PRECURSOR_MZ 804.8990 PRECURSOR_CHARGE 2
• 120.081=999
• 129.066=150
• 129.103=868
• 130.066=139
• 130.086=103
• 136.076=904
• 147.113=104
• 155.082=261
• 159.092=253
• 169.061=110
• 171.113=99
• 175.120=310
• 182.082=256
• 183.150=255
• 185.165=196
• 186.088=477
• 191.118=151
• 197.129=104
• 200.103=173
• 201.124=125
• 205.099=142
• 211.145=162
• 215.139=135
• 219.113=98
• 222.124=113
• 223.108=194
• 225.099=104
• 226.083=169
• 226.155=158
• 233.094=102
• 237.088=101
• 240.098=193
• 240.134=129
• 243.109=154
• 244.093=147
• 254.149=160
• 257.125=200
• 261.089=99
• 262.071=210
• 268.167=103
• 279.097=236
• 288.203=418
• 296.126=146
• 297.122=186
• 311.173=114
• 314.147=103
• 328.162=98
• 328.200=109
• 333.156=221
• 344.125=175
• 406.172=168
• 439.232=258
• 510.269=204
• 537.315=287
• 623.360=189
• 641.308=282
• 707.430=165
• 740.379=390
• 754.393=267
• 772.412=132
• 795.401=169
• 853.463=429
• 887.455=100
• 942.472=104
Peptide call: IPGVGQAMVFGQQNY
How sure: 99%
Molecular formula: C72H109N19O21S | Bond coverage: 7 of 14 | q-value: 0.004 | Source protein: Multidrug efflux system protein (NITMOv2_0025, A0A0K2G6J6) | Species: Nitrospira moscoviensis | Precursor neutral mass: 1607.783 Da | Specificity: one end was not made by the enzyme | Order taken from the database: I1-P2, V4-A7, F10-Q13
Peaks accounted for:
ion	m/z
imm(F)	120.08
imm(Y)	136.08
b9	853.46
b8	754.39
internal PGVGQ	439.23
y1	182.08
a2	183.15
y2-NH3	279.10
internal FGQ	333.16
internal PGVGQA	510.27
internal GQA	257.13
b7	623.36
y3-H2O	406.17
b2	211.15
internal PGV	254.15
y2	296.13
internal PGVG	311.17
internal GQQ	314.15
b3	268.17

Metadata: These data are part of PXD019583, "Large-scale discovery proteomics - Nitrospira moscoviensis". The sample comes from Nitrospira moscoviensis. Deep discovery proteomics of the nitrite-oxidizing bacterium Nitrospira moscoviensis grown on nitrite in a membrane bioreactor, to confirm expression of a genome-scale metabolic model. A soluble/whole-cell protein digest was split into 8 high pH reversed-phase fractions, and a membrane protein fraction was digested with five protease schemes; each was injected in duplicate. The sample: strain: M-1; genome: NZ_CP011801.1; material: cells; medium: NOB mineral salts medium with nitrite; setting: membrane bioreactor, steady state; extract: membrane protein fraction (DDM solubilised). Peptides were generated by digestion with trypsin. Mass spectrometer used: Q Exactive.